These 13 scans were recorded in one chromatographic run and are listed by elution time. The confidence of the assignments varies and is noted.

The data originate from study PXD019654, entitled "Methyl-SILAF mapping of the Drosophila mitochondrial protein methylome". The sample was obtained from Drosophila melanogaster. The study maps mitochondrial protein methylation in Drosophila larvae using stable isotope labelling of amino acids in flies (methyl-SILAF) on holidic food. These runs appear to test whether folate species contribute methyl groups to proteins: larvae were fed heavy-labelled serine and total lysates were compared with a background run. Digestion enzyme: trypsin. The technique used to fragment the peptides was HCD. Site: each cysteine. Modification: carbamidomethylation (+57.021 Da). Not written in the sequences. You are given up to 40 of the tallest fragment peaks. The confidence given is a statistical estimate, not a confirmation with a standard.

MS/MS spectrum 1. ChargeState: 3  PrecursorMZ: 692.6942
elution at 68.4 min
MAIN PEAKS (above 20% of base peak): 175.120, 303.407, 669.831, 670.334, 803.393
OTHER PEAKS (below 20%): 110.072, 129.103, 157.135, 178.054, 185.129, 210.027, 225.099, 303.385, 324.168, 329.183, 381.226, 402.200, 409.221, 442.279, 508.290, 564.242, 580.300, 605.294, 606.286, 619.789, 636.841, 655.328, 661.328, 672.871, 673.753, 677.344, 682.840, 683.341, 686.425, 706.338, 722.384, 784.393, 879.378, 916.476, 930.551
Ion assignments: y1 +R 175.120 | y5 605.294 | y6 +T 706.338 | y7 +P 803.393 | y7^2 402.200 | y12^2 677.344 | y14^2 +VD 784.393 | b2 +AL 185.129 | b4 +SH 409.221 | b5 +V 508.290 | b7 +VD 722.384 | b9 +HG 916.476 | b11^2 +DK 580.300 | b12^2 +L 636.841 | a2 157.135 | a4 381.226 | int SH 225.099 | int SHV 324.168 | imm H 110.072
Assignment: ALSHVVDHGDKLPTSEVDR selected as M+1 (99%)
Mods: none | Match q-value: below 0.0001 | Taxon: Drosophila melanogaster | Stretches of unproven order: A1-L2, S3-H4, V6-D7, H8-G9, D10-K11, S15-D18

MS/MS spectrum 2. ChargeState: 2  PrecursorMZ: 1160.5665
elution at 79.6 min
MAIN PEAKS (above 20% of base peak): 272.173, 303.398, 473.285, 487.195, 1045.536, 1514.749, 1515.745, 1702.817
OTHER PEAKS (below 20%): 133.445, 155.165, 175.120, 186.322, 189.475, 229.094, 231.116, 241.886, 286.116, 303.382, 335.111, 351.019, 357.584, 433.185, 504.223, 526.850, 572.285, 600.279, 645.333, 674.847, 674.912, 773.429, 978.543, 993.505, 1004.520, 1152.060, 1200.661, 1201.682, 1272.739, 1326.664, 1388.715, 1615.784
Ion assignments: y1 +R 175.120 | y5 473.285 | y7 +GD 645.333 | y8 +K 773.429 | y14 1514.749 | y15 +T 1615.784 | y16 +S 1702.817 | b2 +NN 229.094 | b3 +G 286.116 | b4 +F 433.185 | b5 +A 504.223 | b5-17 487.195 | b6-17 600.279 | y14 13C 1515.745
Assignment: NNGFAISTPSHEQYKGDGIAGR selected as M+1 (99%)
Mods: none | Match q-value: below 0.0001 | Taxon: Drosophila melanogaster | Stretches of unproven order: P9-Y14, G16-D17, G18-G21

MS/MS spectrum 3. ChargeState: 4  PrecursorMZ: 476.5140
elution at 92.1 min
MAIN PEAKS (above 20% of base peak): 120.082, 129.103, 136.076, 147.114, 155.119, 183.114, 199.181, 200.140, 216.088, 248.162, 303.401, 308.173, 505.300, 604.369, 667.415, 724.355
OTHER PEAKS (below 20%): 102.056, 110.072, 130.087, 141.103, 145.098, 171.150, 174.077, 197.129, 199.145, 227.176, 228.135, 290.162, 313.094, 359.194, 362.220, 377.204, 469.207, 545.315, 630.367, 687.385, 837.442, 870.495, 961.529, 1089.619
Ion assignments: y1 +K 147.114 | y2 +T 248.162 | y3 +E 377.204 | y4 +K 505.300 | y5 +V 604.369 | y8 +DEI 961.529 | y9 +K 1089.619 | y9^2 545.315 | y11^2 +AV 630.367 | y12^2 +N 687.385 | b2 +NL 228.135 | y1-18 129.103 | y1-17 130.087 | y3-18 359.194 | a2 200.140 | imm E 102.056
Assignment: NLETANAVKDEIVKETK selected as M+1 (99%)
Mods: none | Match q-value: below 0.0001 | Stretches of unproven order: N1-L2, E3-A5, A7-V8, D10-I12

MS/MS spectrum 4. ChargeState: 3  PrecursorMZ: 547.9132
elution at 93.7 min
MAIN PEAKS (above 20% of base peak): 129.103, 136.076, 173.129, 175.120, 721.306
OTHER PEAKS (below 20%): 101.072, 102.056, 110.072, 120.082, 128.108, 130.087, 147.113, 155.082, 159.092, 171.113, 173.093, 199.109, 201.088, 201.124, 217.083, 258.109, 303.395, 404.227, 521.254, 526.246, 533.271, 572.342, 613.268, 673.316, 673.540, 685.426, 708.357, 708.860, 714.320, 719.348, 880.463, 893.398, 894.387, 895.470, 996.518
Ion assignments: y1 +R 175.120 | y3 +QT 404.227 | y4 +E 533.271 | y5 +W 719.348 | y11^2 721.306 | b2 +TV 201.124 | a2 173.129 | int EQ 258.109 | imm Q 101.072 | imm E 102.056 | imm Y 136.076 | imm W 159.092
Assignment: TVSEYSAYWEQTR, carrying a sodium ion in place of a proton (+21.982 Da) at an undetermined site (40%); alternatively another sequence or form (60%)

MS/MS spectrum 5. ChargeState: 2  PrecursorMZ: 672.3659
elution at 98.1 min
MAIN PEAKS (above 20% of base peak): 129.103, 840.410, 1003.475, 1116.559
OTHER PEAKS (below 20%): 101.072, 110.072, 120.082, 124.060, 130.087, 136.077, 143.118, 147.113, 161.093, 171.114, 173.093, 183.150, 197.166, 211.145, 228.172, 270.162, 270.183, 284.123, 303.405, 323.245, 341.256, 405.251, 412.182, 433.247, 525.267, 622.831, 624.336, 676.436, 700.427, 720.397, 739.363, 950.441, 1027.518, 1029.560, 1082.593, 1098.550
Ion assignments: none made
Assignment: unidentified

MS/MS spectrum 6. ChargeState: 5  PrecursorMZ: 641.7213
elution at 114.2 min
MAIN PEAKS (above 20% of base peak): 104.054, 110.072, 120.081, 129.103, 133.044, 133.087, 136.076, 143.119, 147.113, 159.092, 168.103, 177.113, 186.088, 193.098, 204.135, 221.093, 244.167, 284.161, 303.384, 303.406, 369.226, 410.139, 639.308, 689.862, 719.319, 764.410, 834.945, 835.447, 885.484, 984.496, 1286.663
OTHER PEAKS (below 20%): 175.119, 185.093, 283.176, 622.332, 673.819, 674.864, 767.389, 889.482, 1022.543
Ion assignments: y1 +K 147.113 | y2 +G 204.135 | y9 1022.543 | y11 +YT 1286.663 | y15^2 834.945 | b9 885.484 | b12^2 +DYN 639.308 | b13^2 +C 719.319 | y1-18 129.103 | a2 143.119 | int VPS 284.161 | imm H 110.072 | imm C(cam) 133.044 | imm Y 136.076 | imm W 159.092 | y15^2 13C 835.447
Assignment: GINGGHVHIDYNCVPSVVYTHPEVAWVGK (90%)
Mods: only the fixed ones | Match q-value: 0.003 | Taxon: Drosophila melanogaster | Stretches of unproven order: G1-I9, D10-N12, P15-V18, Y19-T20, H21-V27

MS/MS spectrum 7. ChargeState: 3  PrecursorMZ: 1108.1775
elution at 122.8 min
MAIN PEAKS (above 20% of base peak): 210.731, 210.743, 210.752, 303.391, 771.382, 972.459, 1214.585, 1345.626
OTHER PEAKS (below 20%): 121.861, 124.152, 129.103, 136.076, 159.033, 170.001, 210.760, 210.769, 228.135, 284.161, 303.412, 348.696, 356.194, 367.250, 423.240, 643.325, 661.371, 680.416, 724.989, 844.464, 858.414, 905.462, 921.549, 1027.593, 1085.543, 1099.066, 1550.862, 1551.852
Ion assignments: y3 +FTR 423.240 | y5 +GY 643.325 | y7 +GA 771.382 | y8 +S 858.414 | y9 +N 972.459 | y10 +L 1085.543 | y11 +E 1214.585 | y12 +M 1345.626 | b2 +IN 228.135 | b3 +Q 356.194 | imm Y 136.076
Assignment: INQYLEPHFQSSGCDTVMELNSGAGYFTR selected as M+1 (90%)
Mods: only the fixed ones | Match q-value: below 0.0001 | Taxon: Drosophila melanogaster | Stretches of unproven order: I1-N2, Y4-V17, G23-A24, G25-Y26, F27-R29

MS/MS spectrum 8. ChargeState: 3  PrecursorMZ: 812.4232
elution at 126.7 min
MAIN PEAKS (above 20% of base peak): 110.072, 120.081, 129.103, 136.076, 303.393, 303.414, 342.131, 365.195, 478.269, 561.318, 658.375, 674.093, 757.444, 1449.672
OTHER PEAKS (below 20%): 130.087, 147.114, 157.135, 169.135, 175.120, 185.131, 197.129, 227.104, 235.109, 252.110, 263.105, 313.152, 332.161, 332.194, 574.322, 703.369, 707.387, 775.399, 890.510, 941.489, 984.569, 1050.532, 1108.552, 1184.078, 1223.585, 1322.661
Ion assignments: y1 +K 147.114 | y4 +GGA 332.194 | y6 +IE 574.322 | y7 +E 703.369 | y10 +YEL 1108.552 | y11 +D 1223.585 | y13 +PE 1449.672 | b2 +NH 252.110 | b3 +L 365.195 | b5 +PV 561.318 | b6 +P 658.375 | b7 +V 757.444 | b9 +IN 984.569 | y1-18 129.103 | y1-17 130.087 | int PV-28 169.135 | int PV 197.129 | int PE 227.104 | int PED 342.131 | imm H 110.072 | imm Y 136.076
Assignment: NHLPVPVINPEDYELEIEGGAK selected as M+2 (99%)
Mods: none | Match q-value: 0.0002 | Taxon: Drosophila melanogaster | Stretches of unproven order: N1-H2, P4-V5, I8-N9, P10-E11, Y13-L15, I17-E18, G19-A21

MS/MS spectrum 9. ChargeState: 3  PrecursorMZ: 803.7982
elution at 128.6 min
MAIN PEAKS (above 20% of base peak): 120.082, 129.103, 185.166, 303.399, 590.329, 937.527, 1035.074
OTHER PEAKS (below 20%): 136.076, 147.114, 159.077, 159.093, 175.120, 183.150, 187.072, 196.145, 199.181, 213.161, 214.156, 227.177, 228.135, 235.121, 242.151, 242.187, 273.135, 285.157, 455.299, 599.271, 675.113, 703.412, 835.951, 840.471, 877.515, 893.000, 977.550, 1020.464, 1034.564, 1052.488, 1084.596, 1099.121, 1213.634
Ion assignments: y1 +R 175.120 | y5 590.329 | y6 +I 703.412 | y7 +H 840.471 | y8 +P 937.527 | y9 +F 1084.596 | y10 +E 1213.634 | y14^2 835.951 | y17^2 +GLL 977.550 | y18^2 +N 1034.564 | b2 +VL 213.161 | b4 +KN 455.299 | a2 185.166 | int LL-28 199.181 | int LL 227.177 | int LN 228.135 | int PH 235.121 | int LK 242.187 | int NGL 285.157 | imm F 120.082 | y18^2 13C 1035.074
Assignment: VLKNGLLSLEKEFPHILNSTR selected as M+1 (98%)
Mods: none | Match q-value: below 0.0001 | Taxon: Drosophila melanogaster | Stretches of unproven order: V1-L2, G5-L7, S8-K11, L17-T20

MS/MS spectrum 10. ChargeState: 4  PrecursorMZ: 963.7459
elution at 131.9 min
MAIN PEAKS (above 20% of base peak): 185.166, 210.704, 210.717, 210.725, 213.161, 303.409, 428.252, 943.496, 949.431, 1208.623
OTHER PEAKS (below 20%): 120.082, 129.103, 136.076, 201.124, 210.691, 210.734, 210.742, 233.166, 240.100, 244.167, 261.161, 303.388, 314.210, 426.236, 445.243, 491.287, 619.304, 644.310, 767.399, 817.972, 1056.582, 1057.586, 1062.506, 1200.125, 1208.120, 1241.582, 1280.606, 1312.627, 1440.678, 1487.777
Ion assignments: y4 445.243 | y6 +SS 619.304 | y10 949.431 | y11 +I 1062.506 | y13 +FA 1280.606 | b2 +LV 213.161 | b3 +T 314.210 | y1-18 129.103 | a2 185.166 | imm F 120.082 | imm Y 136.076
Assignment: LVTPTGFVDVDQLTLQHNKYSNVFAIGDSASSPNSK selected as M+2 (55%); alternatively another sequence or form (45%)

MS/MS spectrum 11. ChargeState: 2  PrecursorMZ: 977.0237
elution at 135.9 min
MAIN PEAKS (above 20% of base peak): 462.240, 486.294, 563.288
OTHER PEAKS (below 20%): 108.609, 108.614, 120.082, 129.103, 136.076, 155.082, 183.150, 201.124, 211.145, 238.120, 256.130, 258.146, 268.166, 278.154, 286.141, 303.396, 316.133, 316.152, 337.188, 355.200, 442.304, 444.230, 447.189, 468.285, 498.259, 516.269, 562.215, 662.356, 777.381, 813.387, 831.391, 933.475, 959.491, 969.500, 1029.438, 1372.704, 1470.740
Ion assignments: y5 486.294 | b3 +DLG 286.141 | b11 969.500 | y5-18 468.285 | a2 201.124 | a3 258.146
Assignment: DLGLASGVANASNSPIPLGSL (60%); alternatively another sequence or form (40%)

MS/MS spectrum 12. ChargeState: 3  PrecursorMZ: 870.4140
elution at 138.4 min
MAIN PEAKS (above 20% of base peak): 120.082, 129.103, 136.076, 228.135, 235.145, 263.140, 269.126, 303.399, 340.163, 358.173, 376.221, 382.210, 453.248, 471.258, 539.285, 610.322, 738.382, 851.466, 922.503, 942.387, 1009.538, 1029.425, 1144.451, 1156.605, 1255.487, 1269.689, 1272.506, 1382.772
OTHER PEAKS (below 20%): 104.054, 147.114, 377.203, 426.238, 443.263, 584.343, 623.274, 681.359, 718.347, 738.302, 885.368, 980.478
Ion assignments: y1 +K 147.114 | y3 +TE 377.203 | y5 +DM 623.274 | y6 +D 738.302 | y7 +F 885.368 | y8 +G 942.387 | y9 +S 1029.425 | y10 +D 1144.451 | y11 +Q 1272.506 | b2 +VY 263.140 | b3 +L 376.221 | y1-18 129.103 | y11-17 1255.487 | b7-18 718.347 | a2 235.145 | imm M 104.054 | imm F 120.082 | imm Y 136.076
Assignment: VYLSADSLM(ox)LNIQDSGFDDMTEK selected as M+1 (85%); alternatively VYLSADSLM(ox)LN(deam)IQDSGFDDMTEK (5%)
Mods: oxidation on M9 | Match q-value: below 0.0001 | Taxon: Drosophila melanogaster | Stretches of unproven order: V1-Y2, S4-I12, D19-M20, T21-E22

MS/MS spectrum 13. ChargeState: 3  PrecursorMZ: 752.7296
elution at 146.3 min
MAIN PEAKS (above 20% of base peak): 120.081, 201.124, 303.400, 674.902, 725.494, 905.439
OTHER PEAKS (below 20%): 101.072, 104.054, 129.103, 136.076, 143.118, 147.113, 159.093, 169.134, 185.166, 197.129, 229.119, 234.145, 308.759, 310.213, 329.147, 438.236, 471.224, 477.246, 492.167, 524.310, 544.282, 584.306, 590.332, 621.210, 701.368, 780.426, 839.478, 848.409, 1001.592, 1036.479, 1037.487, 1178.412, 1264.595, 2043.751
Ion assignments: y1 +K 147.113 | y2 +S 234.145 | y4 +GW 477.246 | y5 +L 590.332 | y7 +EE 848.409 | y8 +G 905.439 | y9 +M 1036.479 | y11 +DI 1264.595 | b5 471.224 | b6 +L 584.306 | b8 +PV 780.426 | y1-18 129.103 | y6-18 701.368 | int LPV 310.213 | int AQE 329.147 | int PVIVD 524.310 | imm Q 101.072 | imm M 104.054 | imm W 159.093 | y9 13C 1037.487
Assignment: AAQEALPVIVDIMGEELGWSK (99%)
Mods: none | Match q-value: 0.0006 | Taxon: Drosophila melanogaster | Stretches of unproven order: A1-A5, P7-V8, I9-V10, D11-I12, G18-W19